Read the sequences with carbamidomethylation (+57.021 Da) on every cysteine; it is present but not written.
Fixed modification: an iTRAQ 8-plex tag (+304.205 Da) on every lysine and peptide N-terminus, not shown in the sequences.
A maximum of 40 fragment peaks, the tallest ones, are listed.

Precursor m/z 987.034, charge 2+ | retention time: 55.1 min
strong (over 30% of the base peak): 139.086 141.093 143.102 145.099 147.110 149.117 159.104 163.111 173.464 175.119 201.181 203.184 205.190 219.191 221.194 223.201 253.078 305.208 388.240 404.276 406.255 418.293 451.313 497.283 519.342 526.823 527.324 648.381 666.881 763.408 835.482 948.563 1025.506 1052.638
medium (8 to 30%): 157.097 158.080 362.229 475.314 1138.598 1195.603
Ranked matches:
- TLEDFDLGPTEK	99%
Monoisotopic mass: 1972.0614 Da | Share of listed intensity explained: 27% | Bonds covered: 8 of 11 | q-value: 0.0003 | Neutral mass: 1972.053 Da | Residues whose order the peaks leave open: F5-D6, P9-E11
Fragment annotation: 451.31 [y1], 835.48 [y5], 948.56 [y6], 406.26 [b1], 519.34 [b2], 648.38 [b3], 763.41 [b4], 1025.51 [b6], 1138.60 [b7], 1195.60 [b8]

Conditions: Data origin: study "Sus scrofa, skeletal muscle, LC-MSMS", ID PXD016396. The sample analysed here came from Sus scrofa domesticus. Recorded for this sample: run type: fraction series; strain: Duroc x Landrace x Large White crossbred; material: longissimus dorsi skeletal muscle; multiplexed diets: control (1.31% lysine), lysine deficiency (0.83% lysine), lysine rescue, pooled reference; fraction: 8. Protein digestion was performed with trypsin. The instrument in this experiment was Orbitrap Fusion; ions were fragmented by HCD.